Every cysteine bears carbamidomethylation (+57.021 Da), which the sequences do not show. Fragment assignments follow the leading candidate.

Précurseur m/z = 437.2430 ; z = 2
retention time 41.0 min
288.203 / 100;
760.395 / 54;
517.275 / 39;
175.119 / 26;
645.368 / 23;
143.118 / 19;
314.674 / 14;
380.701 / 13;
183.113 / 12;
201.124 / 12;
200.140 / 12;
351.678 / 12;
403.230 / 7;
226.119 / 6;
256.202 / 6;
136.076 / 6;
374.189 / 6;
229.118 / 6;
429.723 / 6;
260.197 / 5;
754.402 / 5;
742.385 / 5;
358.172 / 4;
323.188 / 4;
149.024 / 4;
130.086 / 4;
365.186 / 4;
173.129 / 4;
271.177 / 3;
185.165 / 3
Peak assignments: y2+ 288.203, y6+ 760.395, y4+ 517.275, y1+ 175.119, y5+ 645.368, y5-NH3++ 314.674, y6++ 380.701, a2+ 201.124, y3+ 403.230, b2+ 229.118, y6-H2O+ 742.385, internal DKN 358.172, y5++ 323.188, y2-NH3+ 271.177
Hits:
1) IDKNDLR, probability 99%
Elemental formula: C36H64N12O13; Calculated monoisotopic mass: 872.4716 Da; Share of listed intensity explained: 73%; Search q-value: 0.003; Taxon: Mus musculus; Neutral mass: 872.471 Da; Termini: one end was not made by the enzyme

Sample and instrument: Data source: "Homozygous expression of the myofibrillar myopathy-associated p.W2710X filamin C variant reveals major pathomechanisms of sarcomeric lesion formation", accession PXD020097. Sample species: Mus musculus. For digestion, trypsin was used. Spectra were acquired on Q Exactive.